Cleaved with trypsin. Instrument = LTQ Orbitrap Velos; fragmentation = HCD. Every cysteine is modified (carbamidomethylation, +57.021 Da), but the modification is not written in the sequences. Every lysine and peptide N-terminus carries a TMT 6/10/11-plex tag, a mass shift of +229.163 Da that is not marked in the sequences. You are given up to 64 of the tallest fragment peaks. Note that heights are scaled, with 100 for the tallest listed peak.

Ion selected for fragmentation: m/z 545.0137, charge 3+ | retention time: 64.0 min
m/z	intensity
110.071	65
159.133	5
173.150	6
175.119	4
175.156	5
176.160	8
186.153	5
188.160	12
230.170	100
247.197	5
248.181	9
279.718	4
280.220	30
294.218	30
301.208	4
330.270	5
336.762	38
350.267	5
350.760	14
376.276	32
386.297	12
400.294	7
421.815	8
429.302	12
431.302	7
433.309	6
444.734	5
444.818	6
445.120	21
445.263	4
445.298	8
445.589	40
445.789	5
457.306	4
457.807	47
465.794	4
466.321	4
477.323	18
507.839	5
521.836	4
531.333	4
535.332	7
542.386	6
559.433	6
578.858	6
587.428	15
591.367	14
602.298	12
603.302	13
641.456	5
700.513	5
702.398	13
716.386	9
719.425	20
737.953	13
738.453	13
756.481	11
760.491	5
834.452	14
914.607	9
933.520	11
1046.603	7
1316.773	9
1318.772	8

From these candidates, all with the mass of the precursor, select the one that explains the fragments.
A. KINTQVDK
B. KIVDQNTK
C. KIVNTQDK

Best fit: B
The matched b and y ions number 7 for A, 16 for B and 11 for C.

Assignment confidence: secure
What each peak is: cleaved tag (230.170); b(1)^2+ (294.218); b(2)^2+ (350.760); y(1) (376.276); b(3)^2+ (400.294); b(4)^2+ (457.807); y(2) (477.323); b(5)^2+ (521.836); a(1) (559.433); b(6)^2+ (578.858); b(1) (587.428); y(3) (591.367); b(2) (700.513); y(4)-NH3 (702.398); y(4) (719.425); y(5) (834.452); b(4) (914.607); y(6) (933.520); y(7) (1046.603)